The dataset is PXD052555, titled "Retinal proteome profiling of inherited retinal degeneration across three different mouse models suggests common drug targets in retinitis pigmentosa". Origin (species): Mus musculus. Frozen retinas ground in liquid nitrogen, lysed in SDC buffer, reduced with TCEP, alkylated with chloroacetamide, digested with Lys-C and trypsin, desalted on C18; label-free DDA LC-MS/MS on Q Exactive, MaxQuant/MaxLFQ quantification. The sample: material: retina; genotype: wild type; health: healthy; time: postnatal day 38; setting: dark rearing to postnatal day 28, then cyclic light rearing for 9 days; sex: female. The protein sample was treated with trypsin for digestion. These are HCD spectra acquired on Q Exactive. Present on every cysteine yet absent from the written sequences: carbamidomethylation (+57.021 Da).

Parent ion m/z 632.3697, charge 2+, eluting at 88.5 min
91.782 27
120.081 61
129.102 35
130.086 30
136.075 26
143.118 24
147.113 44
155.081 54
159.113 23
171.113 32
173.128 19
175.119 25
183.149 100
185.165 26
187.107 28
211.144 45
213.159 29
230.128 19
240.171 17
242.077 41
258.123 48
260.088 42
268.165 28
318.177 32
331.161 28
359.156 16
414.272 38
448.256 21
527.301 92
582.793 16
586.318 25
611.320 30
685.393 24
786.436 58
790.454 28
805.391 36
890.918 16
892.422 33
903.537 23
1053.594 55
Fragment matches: 147.113 [y(1) +K], 414.272 [y(4) +IGP], 586.318 [y(6) +GD], 685.393 [y(7) +V], 786.436 [y(8) +T], 1053.594 [y(11) +PGI], 527.301 [y(11)++], 211.144 [b(2) +PL], 129.102 [y(1)-H2O], 130.086 [y(1)-NH3], 183.149 [a(2)], 268.165 [int LPG]
Top hit: PLPGITVGDIGPK - almost certain
PTMs: none | Elemental formula: C58H98N14O17 | Theoretical neutral mass: 1262.7234 Da | Mass error: +1.1 ppm | Bond coverage: 6 of 12 | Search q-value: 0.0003